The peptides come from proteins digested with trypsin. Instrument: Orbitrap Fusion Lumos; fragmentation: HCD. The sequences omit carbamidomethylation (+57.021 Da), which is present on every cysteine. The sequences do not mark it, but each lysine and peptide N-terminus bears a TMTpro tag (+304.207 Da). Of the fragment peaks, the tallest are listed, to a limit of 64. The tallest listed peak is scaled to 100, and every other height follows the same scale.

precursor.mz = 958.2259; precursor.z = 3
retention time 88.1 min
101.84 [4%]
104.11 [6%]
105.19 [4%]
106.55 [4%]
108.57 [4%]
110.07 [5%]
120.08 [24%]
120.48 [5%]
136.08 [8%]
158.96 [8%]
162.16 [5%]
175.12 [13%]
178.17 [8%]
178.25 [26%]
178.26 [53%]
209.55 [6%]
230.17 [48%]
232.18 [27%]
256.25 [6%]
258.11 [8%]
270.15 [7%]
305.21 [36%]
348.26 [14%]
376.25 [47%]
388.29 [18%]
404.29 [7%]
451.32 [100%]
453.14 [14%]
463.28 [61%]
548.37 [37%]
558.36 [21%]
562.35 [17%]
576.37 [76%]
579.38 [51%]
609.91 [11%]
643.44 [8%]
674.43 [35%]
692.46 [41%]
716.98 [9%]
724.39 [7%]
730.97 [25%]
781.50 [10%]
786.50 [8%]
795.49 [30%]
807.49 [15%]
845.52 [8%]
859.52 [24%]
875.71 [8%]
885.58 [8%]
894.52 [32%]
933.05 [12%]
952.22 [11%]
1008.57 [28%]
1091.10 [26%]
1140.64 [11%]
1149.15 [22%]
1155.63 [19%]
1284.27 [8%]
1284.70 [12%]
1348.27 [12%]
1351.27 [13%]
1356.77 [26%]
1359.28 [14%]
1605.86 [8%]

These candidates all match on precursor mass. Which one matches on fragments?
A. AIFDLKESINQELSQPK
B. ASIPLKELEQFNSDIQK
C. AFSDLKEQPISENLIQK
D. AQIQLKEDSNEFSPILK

ASIPLKELEQFNSDIQK, candidate B. Matched fragment ions of the b and y series: 3 for A, 19 for B, 5 for C and 2 for D.

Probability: 0.99
Marked peaks:
120.08,F immonium
258.11,int(EQ)
305.21,cleaved tag
348.26,a1
376.25,b1
451.32,y1
463.28,b2
548.37,a3
558.36,b3-H2O
562.35,y2-NH3
576.37,b3
579.38,y2
609.91,b6^2+
643.44,int(PLK)
674.43,b7^2+
692.46,y3
730.97,b8^2+
786.50,b5
795.49,b9^2+
807.49,y4
859.52,b10^2+
885.58,int(PLKEL)
894.52,y5
933.05,b11^2+
952.22,prec-H2O^3+
1008.57,y6
1091.10,b14^2+
1140.64,y14-NH3^2+
1149.15,y14^2+
1155.63,y7